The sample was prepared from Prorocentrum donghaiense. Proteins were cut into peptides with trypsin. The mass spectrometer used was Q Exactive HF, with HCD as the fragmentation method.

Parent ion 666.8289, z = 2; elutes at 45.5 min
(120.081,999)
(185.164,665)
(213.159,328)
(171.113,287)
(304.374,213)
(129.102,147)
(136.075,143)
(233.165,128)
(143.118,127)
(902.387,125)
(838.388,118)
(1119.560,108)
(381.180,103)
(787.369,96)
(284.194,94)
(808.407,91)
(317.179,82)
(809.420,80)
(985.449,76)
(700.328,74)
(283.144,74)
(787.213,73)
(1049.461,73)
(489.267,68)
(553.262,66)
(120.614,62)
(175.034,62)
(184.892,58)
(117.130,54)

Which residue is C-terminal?
K = lysine.

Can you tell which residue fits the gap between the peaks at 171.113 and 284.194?
The peaks are 113.081 apart, matching leucine or isoleucine (L/I) with residue mass 113.084.

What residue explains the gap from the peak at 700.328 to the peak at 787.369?
With a residue mass of 87.032, serine (S) matches the gap of 87.041.

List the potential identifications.
* LGLFDSFTASM[Oxidation]K - near certain, 99%

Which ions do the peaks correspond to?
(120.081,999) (immonium F)
(185.164,665) (unassigned)
(213.159,328) (unassigned)
(171.113,287) (b2+)
(304.374,213) (unassigned)
(129.102,147) (y1-H2O+)
(136.075,143) (unassigned)
(233.165,128) (unassigned)
(143.118,127) (a2+)
(902.387,125) (y8+)
(838.388,118) (y8-CH4SO+)
(1119.560,108) (unassigned)
(381.180,103) (y3+)
(787.369,96) (y7+)
(284.194,94) (b3+)
(808.407,91) (unassigned)
(317.179,82) (y3-CH4SO+)
(809.420,80) (unassigned)
(985.449,76) (unassigned)
(700.328,74) (y6+)
(283.144,74) (unassigned)
(787.213,73) (unassigned)
(1049.461,73) (y9+)
(489.267,68) (y5-CH4SO+)
(553.262,66) (y5+)
(120.614,62) (unassigned)
(175.034,62) (unassigned)
(184.892,58) (unassigned)
(117.130,54) (unassigned)

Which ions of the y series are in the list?
y3, y5, y6, y7, y8 and y9.